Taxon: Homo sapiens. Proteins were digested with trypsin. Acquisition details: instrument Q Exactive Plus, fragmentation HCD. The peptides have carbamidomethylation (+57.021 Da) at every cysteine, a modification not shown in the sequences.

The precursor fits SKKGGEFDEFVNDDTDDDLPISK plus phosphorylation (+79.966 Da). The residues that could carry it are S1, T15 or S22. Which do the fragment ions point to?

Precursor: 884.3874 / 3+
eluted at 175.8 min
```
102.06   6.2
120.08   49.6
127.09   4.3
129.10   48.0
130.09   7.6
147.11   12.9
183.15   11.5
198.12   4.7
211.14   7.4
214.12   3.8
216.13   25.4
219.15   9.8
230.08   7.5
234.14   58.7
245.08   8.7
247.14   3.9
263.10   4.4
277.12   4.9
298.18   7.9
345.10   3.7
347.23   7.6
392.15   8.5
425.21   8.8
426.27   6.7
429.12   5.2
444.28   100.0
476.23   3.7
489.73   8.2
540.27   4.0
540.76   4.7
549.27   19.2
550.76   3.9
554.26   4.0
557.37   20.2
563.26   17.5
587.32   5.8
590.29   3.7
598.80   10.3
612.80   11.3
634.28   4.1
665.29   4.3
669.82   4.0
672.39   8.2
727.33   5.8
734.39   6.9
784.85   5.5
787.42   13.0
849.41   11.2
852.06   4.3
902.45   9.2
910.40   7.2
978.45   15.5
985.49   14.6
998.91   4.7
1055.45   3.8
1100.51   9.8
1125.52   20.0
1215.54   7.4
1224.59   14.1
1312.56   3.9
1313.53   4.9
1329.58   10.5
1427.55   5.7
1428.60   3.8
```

The site is T15, and the peptide is written SKKGGEFDEFVNDDT(ph)DDDLPISK. The modification must be on T15, not on S22, to fit y2 at 234.14, y4 at 444.28 and y5 at 557.37. T15, not S1, is consistent with b10 2+ at 563.26, b9 at 978.45 and b10 at 1125.52.

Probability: 0.99
Peak identities: 444.28 is y4, 234.14 is y2, 120.08 is imm F, 129.10 is y1-H2O, 216.13 is b2, 557.37 is y5, 1125.52 is b10, 563.26 is b10 2+, 978.45 is b9, 985.49 is y9-H3PO4, 1224.59 is b11, 787.42 is y7, 147.11 is y1, 183.15 is internal-LP-CO, 612.80 is b11 2+, 849.41 is b8, 1329.58 is y12-H3PO4, 1100.51 is y10-H3PO4, 219.15 is internal-FV-CO, 902.45 is y8, 425.21 is b8 2+, 245.08 is internal-DE, 392.15 is internal-EFD, 672.39 is y6, 489.73 is b9 2+, 298.18 is internal-PIS, 130.09 is y1-NH3, 347.23 is y3, 230.08 is internal-ND, 211.14 is internal-LP, 1215.54 is y11-H3PO4, 910.40 is y16-H3PO4 2+, 734.39 is b7, 426.27 is y4-H2O, 102.06 is imm E, 727.33 is b13 2+, 587.32 is b6, 1427.55 is y12, 784.85 is b14 2+, 1313.53 is y11, 277.12 is internal-EF, 998.91 is b18-H3PO4 2+, 198.12 is b2-H2O, 263.10 is internal-FD, 665.29 is y12-H3PO4 2+, 669.82 is b12 2+, 554.26 is b10-H2O 2+, 247.14 is internal-FV, 550.76 is y10-H3PO4 2+, 1055.45 is b19-H3PO4 2+, 214.12 is internal-VN, 345.10 is internal-NDD